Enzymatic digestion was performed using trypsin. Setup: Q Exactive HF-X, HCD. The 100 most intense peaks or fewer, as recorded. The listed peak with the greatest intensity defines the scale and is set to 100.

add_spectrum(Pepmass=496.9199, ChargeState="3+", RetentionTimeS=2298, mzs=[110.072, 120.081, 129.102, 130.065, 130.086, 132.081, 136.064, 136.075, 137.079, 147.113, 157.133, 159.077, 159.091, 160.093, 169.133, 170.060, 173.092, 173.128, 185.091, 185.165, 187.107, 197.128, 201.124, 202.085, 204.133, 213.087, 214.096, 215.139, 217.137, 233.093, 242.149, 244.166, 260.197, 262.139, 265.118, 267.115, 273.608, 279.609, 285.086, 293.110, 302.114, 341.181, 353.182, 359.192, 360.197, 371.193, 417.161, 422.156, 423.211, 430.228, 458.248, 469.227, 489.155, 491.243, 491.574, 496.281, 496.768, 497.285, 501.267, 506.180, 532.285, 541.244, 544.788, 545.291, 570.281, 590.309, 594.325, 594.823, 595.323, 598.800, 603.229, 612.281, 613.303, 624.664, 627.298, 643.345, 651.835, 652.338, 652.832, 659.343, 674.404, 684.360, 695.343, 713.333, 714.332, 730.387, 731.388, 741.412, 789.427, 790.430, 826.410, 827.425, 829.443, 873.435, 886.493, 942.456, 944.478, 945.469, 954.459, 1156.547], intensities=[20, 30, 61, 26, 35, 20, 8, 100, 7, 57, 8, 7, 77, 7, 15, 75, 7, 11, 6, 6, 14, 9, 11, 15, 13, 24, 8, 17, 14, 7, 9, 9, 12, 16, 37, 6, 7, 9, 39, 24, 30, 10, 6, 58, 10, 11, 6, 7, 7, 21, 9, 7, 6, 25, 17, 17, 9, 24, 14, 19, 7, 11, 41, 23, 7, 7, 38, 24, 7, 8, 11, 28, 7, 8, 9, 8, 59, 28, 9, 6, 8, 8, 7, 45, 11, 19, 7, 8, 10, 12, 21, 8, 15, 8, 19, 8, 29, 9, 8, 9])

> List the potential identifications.
WDVSGSRATVAPDK
Posterior probability: 99%
Could also be: -

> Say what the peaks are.
y1-H2O 129.102, y1-NH3 130.086, y1 147.113, imm(W) 159.091, imm(W) M+1 160.093, y2 262.139, b2 302.114, y3-H2O 341.181, y3 359.192, y3 M+1 360.197, y4 430.228, parent-NH3 3+ 491.243, parent-NH3 3+ M+1 491.574, y10 2+ 501.267, y11 2+ 544.788, y11 2+ M+1 545.291, y12 2+ 594.325, y12 2+ M+1 594.823, y12 2+ M+2 595.323, y13 2+ 651.835, y13 2+ M+1 652.338, y7-NH3 684.360

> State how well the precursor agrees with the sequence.
The m/z should be 496.9196 in theory, so the error is +0.7 ppm.

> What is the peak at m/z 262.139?
m/z 262.139 corresponds to y2, i.e. the last 2 residues (DK), charge 1+.